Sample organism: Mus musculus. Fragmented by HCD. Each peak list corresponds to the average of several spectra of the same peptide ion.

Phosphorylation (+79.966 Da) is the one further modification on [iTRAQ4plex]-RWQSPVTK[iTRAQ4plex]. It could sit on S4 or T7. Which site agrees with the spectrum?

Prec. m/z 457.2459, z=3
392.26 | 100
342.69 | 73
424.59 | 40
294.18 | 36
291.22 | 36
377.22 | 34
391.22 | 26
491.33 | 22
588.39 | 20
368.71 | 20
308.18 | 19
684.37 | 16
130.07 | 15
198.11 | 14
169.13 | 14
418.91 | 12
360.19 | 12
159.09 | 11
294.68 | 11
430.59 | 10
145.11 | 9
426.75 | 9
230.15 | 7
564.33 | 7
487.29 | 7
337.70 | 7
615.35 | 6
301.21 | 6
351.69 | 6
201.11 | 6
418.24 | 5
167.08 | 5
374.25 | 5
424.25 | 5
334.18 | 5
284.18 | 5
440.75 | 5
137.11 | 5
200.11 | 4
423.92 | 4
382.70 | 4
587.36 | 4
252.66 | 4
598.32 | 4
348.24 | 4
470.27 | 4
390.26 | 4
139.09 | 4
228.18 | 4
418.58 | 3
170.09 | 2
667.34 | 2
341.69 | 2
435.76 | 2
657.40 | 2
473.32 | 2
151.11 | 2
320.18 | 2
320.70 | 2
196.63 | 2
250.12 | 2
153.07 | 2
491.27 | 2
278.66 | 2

S4 is the site: [iTRAQ4plex]-RWQS[Phospho]PVTK[iTRAQ4plex]. A modification at S4 accounts for y2 at 392.26, y3 at 491.33 and y4 at 588.39, whereas one at T7 does not.

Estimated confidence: 99%
Peak assignments:
ion	m/z
y1	291.22
y2	392.26
y2++	196.63
y3	491.33
y4	588.39
b1	301.21
b1++	151.11
b2	487.29
b3	615.35
b3++	308.18
y2-H2O	374.25
y3-H2O	473.32
y5-H3PO4	657.40
b2-NH3	470.27
b3-NH3	598.32
b4-H3PO4	684.37
b4-H3PO4++	342.69
b5-H3PO4++	391.22
b6-H3PO4++	440.75
b7-H3PO4++	491.27
a3	587.36
parent-H3PO4+++	424.59
W immonium	159.09
whole tag	145.11